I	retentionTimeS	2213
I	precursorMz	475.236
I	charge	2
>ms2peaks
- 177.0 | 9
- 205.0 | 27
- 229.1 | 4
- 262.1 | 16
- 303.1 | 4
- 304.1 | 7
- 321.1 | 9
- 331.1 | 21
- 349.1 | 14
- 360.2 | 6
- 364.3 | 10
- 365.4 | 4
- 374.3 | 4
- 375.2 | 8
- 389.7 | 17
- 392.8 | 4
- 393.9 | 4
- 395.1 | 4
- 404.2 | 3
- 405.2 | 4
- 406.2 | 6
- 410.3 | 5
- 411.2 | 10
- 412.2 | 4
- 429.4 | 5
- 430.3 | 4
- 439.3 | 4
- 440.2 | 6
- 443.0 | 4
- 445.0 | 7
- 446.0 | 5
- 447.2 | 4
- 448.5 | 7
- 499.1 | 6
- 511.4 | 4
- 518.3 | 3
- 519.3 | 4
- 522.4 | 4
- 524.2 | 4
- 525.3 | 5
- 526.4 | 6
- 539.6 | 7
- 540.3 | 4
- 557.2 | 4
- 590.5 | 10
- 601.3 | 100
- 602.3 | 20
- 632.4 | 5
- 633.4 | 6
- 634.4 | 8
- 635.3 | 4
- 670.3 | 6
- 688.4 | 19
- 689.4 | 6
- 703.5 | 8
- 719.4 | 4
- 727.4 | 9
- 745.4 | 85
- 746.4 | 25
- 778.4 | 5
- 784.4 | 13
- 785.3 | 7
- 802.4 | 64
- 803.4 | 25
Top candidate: FGGSPEIDK, 0.99
PTMs: none
Chemical formula: C42H64N10O15
Theoretical neutral mass: 948.4553 Da
Explained intensity: 66%
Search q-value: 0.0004
Organism: Mesomycoplasma hyopneumoniae
Precursor neutral mass: 948.457 Da
Residues whose order the peaks leave open: G3-S4, P5-E6, I7-D8
Marked peaks: a2 (177.0), b2 (205.0), y2 or b3 (262.1), a4 (321.1), b4-H2O (331.1), b4 (349.1), y7-H2O 2+ (364.3), y3 (375.2), b6-H2O (557.2), y5 (601.3), y5 isotope (602.3), y6 or b7 (688.4), y7-H2O (727.4), y7 (745.4), y7 isotope (746.4), y8-H2O (784.4), y8 (802.4), b8 (803.4)

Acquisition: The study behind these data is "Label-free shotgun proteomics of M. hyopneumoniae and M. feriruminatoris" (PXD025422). The study's record names Mesomycoplasma hyopneumoniae 232 and Mycoplasma feriruminatoris. Experimental condition: strain: 232; material: cells; medium: Hayflick medium without glucose with 0.5% sodium pyruvate; time: 48 h growth. Digestion enzyme: trypsin. Run on LTQ Orbitrap Velos, fragmented with CID. Expect fragment mass errors of up to 0.5 m/z.